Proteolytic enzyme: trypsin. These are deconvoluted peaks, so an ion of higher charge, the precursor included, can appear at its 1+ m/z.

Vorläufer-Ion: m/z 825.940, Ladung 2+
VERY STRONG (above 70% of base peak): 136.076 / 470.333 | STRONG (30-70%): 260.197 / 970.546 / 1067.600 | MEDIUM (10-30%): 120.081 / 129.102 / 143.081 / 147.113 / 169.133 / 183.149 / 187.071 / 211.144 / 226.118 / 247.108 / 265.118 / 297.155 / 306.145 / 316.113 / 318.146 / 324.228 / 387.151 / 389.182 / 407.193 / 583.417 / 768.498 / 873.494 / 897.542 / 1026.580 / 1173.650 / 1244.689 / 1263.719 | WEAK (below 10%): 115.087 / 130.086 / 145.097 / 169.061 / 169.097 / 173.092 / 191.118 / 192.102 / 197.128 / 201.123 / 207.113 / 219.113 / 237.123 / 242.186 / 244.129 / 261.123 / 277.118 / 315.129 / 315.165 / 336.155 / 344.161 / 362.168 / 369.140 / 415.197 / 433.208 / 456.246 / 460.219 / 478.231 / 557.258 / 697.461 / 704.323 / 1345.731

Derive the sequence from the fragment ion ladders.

A precursor at m/z 825.940 with charge 2+ means a neutral mass of 1649.865 Da.

Here is the y series, read from the C-terminus and starting from water plus a proton (19.018):
y1 147.113: +128.095 = K
y2 260.197: +113.084 = L/I
y4 470.333: +210.136 = maybe L/I + P; order not shown
y5 583.417: +113.084 = L/I
y6 697.461: +114.044 = N
y7 768.498: +71.037 = A
y8 897.542: +129.044 = E
y9 1026.580: +129.038 = E
y10 1173.650: +147.070 = F
y11 1244.689: +71.039 = A
y12 1345.731: +101.042 = T
From the final y ion to the whole peptide (MH+): 305.14 = an unresolved gap

For the b series, read from the N-terminus and start from a proton (1.007):
b2 143.081: +142.074 = maybe A + A
b3 306.145: +163.064 = Y
b4 407.193: +101.048 = T
b5 478.231: +71.038 = A

Combined: (142.074 Da)YTAFEEANL(210.136 Da)LK. These steps give only the mass of each gap. I and L are not distinguished.

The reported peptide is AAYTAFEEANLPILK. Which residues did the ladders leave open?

142.074 Da is AA, whose residues add up to 142.074.
210.136 Da is PI, whose residues add up to 210.137.
Total: 1649.866 Da calculated, 1649.865 Da from the precursor.

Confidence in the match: 0.99
Fragment matches: a2 at 115.087 | immonium F at 120.081 | y1-H2O at 129.102 | y1-NH3 at 130.086 | immonium Y at 136.076 | b2 at 143.081 | internal TA-CO at 145.097 | y1 at 147.113 | internal TA at 173.092 | internal LP-CO at 183.149 | internal AF-CO at 191.118 | internal LP at 211.144 | internal AF at 219.113 | internal YT-CO at 237.123 | y2-H2O at 242.186 | internal YT-H2O at 247.108 | y2 at 260.197 | internal YT at 265.118 | internal FE at 277.118 | b3 at 306.145 | internal EAN at 315.129 | internal AYT-H2O at 318.146 | internal LPI at 324.228 | internal AYT at 336.155 | b4-H2O at 389.182 | b4 at 407.193 | b5-H2O at 460.219 | y4 at 470.333 | b5 at 478.231 | y5 at 583.417 | y6 at 697.461 | y7 at 768.498 | y8 at 897.542 | y9 at 1026.580 | y10 at 1173.650 | y11 at 1244.689 | y12 at 1345.731